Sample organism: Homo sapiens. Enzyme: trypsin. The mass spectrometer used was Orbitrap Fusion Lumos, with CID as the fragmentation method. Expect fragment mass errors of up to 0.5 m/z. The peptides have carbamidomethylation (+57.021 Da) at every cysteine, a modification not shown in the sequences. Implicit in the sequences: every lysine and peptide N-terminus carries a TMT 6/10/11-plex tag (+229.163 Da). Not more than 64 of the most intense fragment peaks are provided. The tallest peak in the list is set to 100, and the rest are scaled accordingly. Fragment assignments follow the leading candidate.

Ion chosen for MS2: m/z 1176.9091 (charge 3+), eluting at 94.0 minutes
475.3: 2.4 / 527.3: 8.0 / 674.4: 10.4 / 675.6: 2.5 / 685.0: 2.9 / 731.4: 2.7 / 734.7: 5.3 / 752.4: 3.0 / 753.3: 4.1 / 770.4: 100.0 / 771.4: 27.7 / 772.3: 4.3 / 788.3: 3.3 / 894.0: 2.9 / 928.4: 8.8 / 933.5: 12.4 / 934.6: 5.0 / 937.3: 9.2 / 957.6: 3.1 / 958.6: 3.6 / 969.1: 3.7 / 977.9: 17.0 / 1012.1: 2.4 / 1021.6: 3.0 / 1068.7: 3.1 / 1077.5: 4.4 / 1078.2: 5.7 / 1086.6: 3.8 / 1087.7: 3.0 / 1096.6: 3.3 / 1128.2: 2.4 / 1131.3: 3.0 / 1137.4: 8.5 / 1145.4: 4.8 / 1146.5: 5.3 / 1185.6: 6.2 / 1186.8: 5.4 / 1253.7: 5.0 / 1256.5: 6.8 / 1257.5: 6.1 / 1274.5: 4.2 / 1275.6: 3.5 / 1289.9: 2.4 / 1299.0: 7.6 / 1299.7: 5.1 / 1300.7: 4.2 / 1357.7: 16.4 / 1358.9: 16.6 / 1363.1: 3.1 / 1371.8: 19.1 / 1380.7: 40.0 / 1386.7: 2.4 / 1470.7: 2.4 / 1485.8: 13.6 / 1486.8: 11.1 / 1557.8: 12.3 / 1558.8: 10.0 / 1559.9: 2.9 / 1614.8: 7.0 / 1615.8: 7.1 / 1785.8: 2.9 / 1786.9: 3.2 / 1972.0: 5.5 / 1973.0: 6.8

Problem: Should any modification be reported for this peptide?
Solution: Negative.

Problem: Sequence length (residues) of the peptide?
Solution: Residues: 30.

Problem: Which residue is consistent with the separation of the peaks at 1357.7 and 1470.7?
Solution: The gap comes to 113.0. The residue that fits is leucine or isoleucine (L/I), residue mass 113.1.

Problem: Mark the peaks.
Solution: 770.4 is y7 | 771.4 is y7 isotope | 977.9 is b17-H2O++ or b17-NH3++ | 1357.7 is y11 | 1485.8 is b12 | 933.5 is y8 | 1557.8 is y13 | 1486.8 is b12 isotope | 674.4 is b4 | 1558.8 is y13 isotope | 937.3 is b16++ | 928.4 is b16-H2O++ or b16-NH3++ | 1137.4 is b20++ | 527.3 is b3 | 1615.8 is b13 isotope | 1614.8 is b13 | 1256.5 is y10 | 1973.0 is b17 isotope | 1185.6 is b9 | 1257.5 is y10 isotope | 1972.0 is b17 | 1186.8 is b9 isotope | 1299.7 is b10 | 934.6 is y8 isotope | 1077.5 is b19-H2O++ | 1300.7 is b10 isotope | 753.3 is y7-NH3 | 1086.6 is b8 | 1096.6 is y9 | 1786.9 is b15 isotope | 957.6 is b7 | 752.4 is y7-H2O | 1087.7 is b8 isotope | 1785.8 is b15 | 731.4 is b5 | 1386.7 is b11 | 1128.2 is b20-H2O++ | 475.3 is y4 | 1470.7 is y12

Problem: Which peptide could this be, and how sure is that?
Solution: SPIFGPEEVNSVEGNSVSITCYYPPTSVNR - 99%

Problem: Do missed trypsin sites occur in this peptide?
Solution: Zero.

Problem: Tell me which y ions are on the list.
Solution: y4, y7, y8, y9, y10, y11, y12 and y13.

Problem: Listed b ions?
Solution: b3, b4, b5, b7, b8, b9, b10, b11, b12, b13, b15, b16, b17 and b20.

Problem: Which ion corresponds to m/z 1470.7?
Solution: m/z 1470.7 represents y12, namely the last 12 residues (ITCYYPPTSVNR), charge 1+.